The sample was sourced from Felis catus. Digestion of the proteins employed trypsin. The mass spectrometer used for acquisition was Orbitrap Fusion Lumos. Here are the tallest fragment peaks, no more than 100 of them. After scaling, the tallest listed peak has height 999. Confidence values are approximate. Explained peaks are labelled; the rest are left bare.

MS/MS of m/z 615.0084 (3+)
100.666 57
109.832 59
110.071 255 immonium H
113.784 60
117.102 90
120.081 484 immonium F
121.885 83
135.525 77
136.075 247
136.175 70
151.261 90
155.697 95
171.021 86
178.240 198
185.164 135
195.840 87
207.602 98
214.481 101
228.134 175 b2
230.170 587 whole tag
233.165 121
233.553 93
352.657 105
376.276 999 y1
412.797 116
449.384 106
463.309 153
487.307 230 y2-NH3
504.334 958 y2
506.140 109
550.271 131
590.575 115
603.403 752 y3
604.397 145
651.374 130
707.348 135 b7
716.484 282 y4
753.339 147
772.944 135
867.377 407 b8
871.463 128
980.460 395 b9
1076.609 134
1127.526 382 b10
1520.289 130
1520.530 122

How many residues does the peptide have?
14 residues long.

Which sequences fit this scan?
* VQDLGHGC[Carbamidomethyl]IFLVQK[TMT6plex] (99%)

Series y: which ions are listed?
y1, y2, y3 and y4.

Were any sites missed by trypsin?
The peptide contains none.